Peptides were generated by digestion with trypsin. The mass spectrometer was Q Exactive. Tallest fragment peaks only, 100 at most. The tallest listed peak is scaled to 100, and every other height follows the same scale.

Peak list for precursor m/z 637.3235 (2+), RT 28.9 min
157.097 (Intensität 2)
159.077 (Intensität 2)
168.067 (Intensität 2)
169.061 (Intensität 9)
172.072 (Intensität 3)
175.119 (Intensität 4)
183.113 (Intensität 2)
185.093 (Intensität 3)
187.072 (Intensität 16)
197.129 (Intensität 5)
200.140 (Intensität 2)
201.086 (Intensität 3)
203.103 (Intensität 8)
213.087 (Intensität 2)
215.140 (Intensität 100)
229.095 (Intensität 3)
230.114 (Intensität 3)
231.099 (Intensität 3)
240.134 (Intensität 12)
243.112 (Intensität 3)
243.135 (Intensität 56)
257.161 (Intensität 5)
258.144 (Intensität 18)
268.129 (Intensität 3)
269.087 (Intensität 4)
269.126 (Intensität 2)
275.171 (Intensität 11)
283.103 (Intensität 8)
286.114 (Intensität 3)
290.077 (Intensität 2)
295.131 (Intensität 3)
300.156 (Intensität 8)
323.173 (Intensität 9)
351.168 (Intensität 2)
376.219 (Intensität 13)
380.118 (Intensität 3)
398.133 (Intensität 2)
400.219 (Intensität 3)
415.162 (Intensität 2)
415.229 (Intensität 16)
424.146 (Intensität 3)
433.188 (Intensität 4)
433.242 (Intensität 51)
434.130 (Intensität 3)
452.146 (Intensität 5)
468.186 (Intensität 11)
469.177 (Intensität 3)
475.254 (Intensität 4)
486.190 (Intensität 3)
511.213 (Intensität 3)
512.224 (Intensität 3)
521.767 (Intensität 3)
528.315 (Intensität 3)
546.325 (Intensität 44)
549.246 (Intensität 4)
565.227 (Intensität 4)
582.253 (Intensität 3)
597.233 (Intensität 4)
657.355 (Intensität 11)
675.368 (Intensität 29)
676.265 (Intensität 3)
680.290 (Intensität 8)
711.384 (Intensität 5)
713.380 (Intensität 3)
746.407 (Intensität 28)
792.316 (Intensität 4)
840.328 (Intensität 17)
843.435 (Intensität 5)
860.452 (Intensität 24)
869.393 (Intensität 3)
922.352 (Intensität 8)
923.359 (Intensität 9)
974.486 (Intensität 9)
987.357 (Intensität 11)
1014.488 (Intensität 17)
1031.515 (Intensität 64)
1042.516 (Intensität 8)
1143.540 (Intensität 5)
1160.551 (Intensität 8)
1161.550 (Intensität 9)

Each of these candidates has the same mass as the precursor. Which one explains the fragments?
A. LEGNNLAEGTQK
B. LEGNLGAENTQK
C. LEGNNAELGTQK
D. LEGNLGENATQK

C, i.e. LEGNNAELGTQK.

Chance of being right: 99%
Peak labels: 159.077 internal GT; 169.061 internal EG-H2O; 172.072 internal GN; 187.072 internal EG; 201.086 internal AE; 215.140 a2; 229.095 internal NN; 230.114 internal TQ; 243.135 b2; 257.161 y2-H2O; 258.144 y2-NH3; 275.171 y2; 286.114 internal GNN; 300.156 b3; 376.219 y3; 400.219 internal LGTQ; 415.229 y4-H2O; 433.242 y4; 511.213 b5-NH3; 528.315 y5-H2O; 546.325 y5; 582.253 b6-NH3; 657.355 y6-H2O; 675.368 y6; 746.407 y7; 860.452 y8; 974.486 y9; 1014.488 y10-NH3; 1031.515 y10; 1143.540 y11-NH3; 1160.551 y11; 1161.550 y11 isotope